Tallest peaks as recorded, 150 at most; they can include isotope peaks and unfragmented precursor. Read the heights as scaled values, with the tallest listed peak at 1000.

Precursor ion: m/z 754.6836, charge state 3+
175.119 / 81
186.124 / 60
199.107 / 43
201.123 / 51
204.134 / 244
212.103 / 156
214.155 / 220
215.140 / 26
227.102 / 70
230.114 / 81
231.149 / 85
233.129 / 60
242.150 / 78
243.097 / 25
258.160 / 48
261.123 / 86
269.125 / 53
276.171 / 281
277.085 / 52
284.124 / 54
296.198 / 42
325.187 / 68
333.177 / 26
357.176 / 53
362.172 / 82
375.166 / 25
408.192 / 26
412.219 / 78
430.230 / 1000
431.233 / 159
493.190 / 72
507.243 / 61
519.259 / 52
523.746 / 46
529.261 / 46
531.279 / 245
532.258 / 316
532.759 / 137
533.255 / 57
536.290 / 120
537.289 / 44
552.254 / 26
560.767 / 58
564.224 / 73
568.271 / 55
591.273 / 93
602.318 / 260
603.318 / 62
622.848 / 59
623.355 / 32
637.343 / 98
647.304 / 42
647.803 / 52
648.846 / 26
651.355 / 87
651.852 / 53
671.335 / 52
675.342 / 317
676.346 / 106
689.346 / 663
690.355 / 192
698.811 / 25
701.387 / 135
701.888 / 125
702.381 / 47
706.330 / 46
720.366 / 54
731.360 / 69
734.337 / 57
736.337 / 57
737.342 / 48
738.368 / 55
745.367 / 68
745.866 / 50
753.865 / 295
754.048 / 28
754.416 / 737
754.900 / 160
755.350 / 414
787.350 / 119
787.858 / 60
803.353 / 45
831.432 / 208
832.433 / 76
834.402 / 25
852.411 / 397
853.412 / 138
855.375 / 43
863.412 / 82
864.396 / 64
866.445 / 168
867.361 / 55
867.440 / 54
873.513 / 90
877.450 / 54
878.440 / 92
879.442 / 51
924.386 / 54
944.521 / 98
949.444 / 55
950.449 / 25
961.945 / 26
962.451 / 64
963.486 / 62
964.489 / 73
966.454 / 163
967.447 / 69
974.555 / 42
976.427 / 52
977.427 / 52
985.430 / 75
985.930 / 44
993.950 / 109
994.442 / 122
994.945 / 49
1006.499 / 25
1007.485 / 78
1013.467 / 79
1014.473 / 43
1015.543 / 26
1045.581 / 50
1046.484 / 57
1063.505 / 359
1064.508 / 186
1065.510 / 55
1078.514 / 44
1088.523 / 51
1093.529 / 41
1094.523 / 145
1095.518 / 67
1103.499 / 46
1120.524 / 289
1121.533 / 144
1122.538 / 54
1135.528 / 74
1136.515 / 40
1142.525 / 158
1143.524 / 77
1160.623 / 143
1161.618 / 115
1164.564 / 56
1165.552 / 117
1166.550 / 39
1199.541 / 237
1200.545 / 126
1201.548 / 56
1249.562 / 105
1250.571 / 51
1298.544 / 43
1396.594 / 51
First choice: KFPYTTQM(ox)EGPNYSATPEGK
Confidence in the match: 0.99
PTMs: oxidation on M8
Elemental formula: C100H148N24O34S
Theoretical neutral mass: 2261.0310 Da
Precursor mass error: -0.9 ppm
Bond coverage: 16 of 19
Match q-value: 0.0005
Neutral mass: 2261.029 Da
Order not shown by the fragments: K1-F2, P3-Y4, G19-K20
Peak assignments: 430.23 = y4 | 689.35 = y7 | 852.41 = y8 | 1063.51 = y10 | 532.26 = y10^2 | 1120.52 = y11 | 276.17 = b2 | 602.32 = y6 | 531.28 = y5 | 204.13 = y2 | 1199.54 = b10 | 690.36 = y7 13C | 1064.51 = y10 13C | 866.45 = b7 | 966.45 = y9 | 431.23 = y4 13C | 1142.53 = b9 | 212.10 = int PN | 1121.53 = y11 13C | 853.41 = y8 13C | 532.76 = y10^2 13C | 1200.55 = b10 13C | 536.29 = b4 | 787.35 = b13^2 | 993.95 = y18^2 | 1249.56 = y12 | 637.34 = b5 | 591.27 = b10-18^2 | 261.12 = int PY | 362.17 = int PYT | 230.11 = int TQ | 1013.47 = b8 | 412.22 = y4-18 | 1143.52 = b9 13C | 985.43 = y18-17^2 | 227.10 = int PE | 603.32 = y6 13C | 507.24 = b8^2 | 233.13 = int PY-28 | 186.12 = y2-18 | 787.86 = b13^2 13C | 560.77 = y11^2 | 1046.48 = y10-17 | 533.26 = y10^2 13C2 | 1201.55 = b10 13C2 | 949.44 = y9-17 | 738.37 = b6 | 1065.51 = y10 13C2 | 720.37 = b6-18 | 867.44 = b7 13C | 1122.54 = y11 13C2 | 284.12 = int EGP | 269.13 = int GPN | 357.18 = int SATP | 277.09 = int M(ox)E | 519.26 = b4-17 | 671.34 = y7-18 | 1396.59 = y13 | 1250.57 = y12 13C | 258.16 = b2-18 | 1103.50 = y11-17 | 523.75 = y10-17^2 | 537.29 = b4 13C | 985.93 = y18-17^2 13C | 855.38 = y16-17^2 | 1014.47 = b8 13C | 199.11 = int TP | 408.19 = int FPY | 961.95 = y18-64^2 | 333.18 = y3 | 552.25 = y11-17^2 | 375.17 = int PNY | 698.81 = y13^2 | 834.40 = y8-18 | 950.45 = y9-17 13C

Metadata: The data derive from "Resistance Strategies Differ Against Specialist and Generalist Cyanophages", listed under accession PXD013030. Experimental condition: organism: Synechococcus; treatment: cyanophage infection. The protease here was trypsin. The instrument was Q Exactive, and the fragmentation method was HCD.